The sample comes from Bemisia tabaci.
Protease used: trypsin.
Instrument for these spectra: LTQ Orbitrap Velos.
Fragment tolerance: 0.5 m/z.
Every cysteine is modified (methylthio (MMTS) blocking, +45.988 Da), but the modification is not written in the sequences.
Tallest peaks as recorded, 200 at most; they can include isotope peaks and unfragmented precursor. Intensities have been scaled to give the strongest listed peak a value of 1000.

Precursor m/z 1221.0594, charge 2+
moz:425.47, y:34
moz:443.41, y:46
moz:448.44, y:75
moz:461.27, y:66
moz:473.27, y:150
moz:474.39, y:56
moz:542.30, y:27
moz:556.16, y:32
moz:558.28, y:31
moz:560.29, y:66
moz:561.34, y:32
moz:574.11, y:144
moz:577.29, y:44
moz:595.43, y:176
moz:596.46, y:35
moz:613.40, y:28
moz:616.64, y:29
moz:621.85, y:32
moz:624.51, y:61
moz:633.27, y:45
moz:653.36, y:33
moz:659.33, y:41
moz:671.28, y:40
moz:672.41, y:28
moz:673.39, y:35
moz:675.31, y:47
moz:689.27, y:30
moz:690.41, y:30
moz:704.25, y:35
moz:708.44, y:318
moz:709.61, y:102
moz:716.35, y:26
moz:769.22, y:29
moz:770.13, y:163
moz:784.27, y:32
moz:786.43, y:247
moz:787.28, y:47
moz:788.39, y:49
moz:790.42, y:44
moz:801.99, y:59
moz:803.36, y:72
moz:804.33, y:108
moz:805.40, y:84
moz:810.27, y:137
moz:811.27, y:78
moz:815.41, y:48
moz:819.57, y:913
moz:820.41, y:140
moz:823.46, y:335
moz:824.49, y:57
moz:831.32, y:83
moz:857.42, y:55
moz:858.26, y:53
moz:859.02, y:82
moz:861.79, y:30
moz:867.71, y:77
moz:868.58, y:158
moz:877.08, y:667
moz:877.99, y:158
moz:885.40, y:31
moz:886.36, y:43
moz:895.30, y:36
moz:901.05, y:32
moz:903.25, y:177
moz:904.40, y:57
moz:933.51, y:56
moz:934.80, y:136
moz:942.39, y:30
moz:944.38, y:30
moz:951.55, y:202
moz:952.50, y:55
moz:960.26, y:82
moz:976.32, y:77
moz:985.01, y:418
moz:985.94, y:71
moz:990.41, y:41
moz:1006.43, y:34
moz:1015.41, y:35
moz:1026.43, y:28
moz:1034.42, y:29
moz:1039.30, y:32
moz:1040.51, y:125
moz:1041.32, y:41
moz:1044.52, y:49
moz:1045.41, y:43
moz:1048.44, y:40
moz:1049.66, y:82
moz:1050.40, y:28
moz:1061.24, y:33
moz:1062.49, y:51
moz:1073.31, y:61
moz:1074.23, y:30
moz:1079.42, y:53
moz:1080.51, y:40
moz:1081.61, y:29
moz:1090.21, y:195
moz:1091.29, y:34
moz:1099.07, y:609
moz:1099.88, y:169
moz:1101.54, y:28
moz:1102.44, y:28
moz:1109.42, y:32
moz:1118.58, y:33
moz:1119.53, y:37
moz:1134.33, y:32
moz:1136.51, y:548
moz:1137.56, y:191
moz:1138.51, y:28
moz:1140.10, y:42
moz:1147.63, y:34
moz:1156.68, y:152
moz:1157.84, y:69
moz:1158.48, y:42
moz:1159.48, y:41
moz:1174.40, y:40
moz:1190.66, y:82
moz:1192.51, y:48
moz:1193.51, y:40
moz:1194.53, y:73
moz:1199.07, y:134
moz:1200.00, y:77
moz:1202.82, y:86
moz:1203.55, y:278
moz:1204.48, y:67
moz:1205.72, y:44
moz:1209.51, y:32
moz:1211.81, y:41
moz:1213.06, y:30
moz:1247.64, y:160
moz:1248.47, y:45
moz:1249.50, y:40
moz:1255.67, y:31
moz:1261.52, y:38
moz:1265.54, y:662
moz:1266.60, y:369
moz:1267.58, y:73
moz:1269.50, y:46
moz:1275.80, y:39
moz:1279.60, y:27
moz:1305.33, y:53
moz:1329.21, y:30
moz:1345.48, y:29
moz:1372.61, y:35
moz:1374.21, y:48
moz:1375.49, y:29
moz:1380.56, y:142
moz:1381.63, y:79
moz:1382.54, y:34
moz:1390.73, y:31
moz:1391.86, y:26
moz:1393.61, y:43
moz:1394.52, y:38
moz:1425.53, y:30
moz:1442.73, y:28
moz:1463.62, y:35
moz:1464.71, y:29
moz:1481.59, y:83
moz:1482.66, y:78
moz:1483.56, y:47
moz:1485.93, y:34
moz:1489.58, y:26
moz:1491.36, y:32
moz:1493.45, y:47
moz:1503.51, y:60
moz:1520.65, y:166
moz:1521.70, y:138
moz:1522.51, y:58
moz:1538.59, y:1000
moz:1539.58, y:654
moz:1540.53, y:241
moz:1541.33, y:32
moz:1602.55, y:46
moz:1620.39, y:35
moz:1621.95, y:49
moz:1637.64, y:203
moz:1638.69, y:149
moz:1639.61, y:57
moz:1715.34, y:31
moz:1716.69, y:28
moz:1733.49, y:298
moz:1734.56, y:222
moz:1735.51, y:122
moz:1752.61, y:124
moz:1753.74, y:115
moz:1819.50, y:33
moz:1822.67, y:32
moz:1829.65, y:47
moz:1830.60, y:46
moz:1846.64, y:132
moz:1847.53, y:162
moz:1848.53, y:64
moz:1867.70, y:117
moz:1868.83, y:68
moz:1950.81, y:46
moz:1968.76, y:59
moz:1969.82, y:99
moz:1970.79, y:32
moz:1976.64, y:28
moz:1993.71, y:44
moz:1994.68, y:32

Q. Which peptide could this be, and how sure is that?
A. (ac)-SDVETDDVGTDEGQKDIFTSLK (confident, 99%)

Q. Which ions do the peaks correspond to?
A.
473.27 b_4+
474.39 b_4+ isotope
556.16 b_5-H2O+
574.11 b_5+
595.43 y_5+
596.46 y_5+ isotope
689.27 b_6+
708.44 y_6+
709.61 y_6+ isotope
770.13 y_14++
804.33 b_7+
819.57 y_15++
823.46 y_7+
824.49 y_7+ isotope
877.08 y_16++
903.25 b_8+
904.40 b_8+ isotope
951.55 y_8+
952.50 y_8+ isotope
960.26 b_9+
985.01 y_18++
1040.51 y_19-H2O++
1049.66 y_19++
1061.24 b_10+
1062.49 y_9-NH3+
1079.42 y_9+
1080.51 y_9+ isotope
1099.07 y_20++
1119.53 y_10-NH3+
1136.51 y_10+
1137.56 y_10+ isotope
1156.68 y_21++
1247.64 y_11-H2O+
1265.54 y_11+
1266.60 y_11+ isotope
1305.33 b_12+
1380.56 y_12+
1381.63 y_12+ isotope
1463.62 y_13-H2O+
1481.59 y_13+
1482.66 y_13+ isotope
1520.65 y_14-H2O+
1521.70 y_14-H2O+ isotope
1538.59 y_14+
1539.58 y_14+ isotope
1637.64 y_15+
1638.69 y_15+ isotope
1733.49 b_16+
1734.56 b_16+ isotope
1752.61 y_16+
1753.74 y_16+ isotope
1829.65 b_17-NH3+
1830.60 b_17-NH3+ isotope
1846.64 b_17+
1847.53 b_17+ isotope
1867.70 y_17+
1868.83 y_17+ isotope
1950.81 y_18-H2O+
1968.76 y_18+
1993.71 b_18+
1994.68 b_18+ isotope